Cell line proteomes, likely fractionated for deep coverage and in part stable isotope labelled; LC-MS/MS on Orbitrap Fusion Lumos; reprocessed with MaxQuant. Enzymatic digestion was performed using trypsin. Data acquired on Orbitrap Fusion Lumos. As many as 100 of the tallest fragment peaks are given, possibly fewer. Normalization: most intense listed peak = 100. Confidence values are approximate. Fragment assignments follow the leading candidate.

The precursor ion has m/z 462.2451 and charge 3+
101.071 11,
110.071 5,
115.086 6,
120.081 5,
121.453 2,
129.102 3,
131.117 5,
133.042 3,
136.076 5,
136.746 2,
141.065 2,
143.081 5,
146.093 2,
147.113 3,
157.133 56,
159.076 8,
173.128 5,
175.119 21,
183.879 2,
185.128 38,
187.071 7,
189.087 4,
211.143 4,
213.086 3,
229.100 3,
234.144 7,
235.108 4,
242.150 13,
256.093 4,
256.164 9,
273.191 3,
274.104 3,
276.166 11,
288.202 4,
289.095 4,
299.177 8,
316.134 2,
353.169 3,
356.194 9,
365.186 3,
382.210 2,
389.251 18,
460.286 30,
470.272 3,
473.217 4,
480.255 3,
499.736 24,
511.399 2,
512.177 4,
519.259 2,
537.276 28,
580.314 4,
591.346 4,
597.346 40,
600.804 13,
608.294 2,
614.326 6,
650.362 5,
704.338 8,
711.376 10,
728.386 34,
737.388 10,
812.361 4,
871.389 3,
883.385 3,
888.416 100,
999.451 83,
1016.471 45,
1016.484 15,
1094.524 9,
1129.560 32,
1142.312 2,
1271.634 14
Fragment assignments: 175.119 is y1 +R | 276.166 is y2 +T | 389.251 is y3 +L | 460.286 is y4 +A | 597.346 is y5 +H | 299.177 is y5 2+ | 728.386 is y6 +M | 888.416 is y7 +C[+57.0215] | 1016.471 is y8 +Q | 1129.560 is y9 +L | 600.804 is y10 2+ +A | 1271.634 is y11 +A | 185.128 is b2 +IA | 256.164 is b3 +A | 580.314 is y5-NH3 | 871.389 is y7-NH3 | 999.451 is y8-NH3 | 499.736 is y8-H2O 2+ | 157.133 is a2 | 115.086 is int AA-CO | 143.081 is int AA | 242.150 is int LQ | 289.095 is int QC[+57.0215] | 473.217 is int ALQC[+57.0215] | 101.071 is imm(Q) | 110.071 is imm(H) | 133.042 is imm(C(cam))
Candidate peptides:
1) IAALQC[+57.0215]MHALTR | confident, 99%
Chemical formula: C58H101N19O16S2 | Precursor error: +1.4 ppm | Bond coverage: 11 of 11 | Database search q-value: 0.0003 | Measured neutral mass: 1383.713 Da